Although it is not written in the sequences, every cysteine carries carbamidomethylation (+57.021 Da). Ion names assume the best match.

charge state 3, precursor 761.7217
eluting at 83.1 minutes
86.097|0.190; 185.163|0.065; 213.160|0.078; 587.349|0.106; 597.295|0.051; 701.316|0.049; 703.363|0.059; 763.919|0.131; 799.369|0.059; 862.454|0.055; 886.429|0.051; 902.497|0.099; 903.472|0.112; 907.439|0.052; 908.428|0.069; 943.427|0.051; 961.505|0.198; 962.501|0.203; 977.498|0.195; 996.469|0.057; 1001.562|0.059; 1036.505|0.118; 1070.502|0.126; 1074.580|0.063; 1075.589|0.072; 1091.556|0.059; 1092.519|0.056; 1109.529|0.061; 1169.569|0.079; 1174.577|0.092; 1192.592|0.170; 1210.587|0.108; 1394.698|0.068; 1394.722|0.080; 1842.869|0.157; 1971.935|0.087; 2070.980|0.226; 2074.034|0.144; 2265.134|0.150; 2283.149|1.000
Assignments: Imm-L/I = 86.097 | a2 = 185.163 | b2 = 213.160 | y6 = 799.369 | y15++ = 886.429 | y9 = 1070.502 | y10 = 1169.569 | y12 = 1394.698 | y16 = 1842.869 | y17 = 1971.935 | y18 = 2070.980 | parent = 2283.149
Sequences that fit:
1) IVVEAFDDPKVDGVTCYLSR | 90%
Modified residues: only the fixed ones | Calculated mass: 2282.1253 Da | Bond coverage: 8 of 19 | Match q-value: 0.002 | Measured neutral mass: 2282.143 Da | Residues the ladder does not order: I1-V2, F6-D8, P9-K10, D12-V14, T15-R20

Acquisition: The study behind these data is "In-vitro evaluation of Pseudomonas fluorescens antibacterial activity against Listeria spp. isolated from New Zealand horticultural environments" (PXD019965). Organism of origin: Pseudomonas fluorescens. Recorded for this sample: material: cells; medium: BHI broth; time: 24 h growth; extract: whole-cell lysate, tryptic digest. Protease: trypsin. The instrument in this experiment was TripleTOF 6600.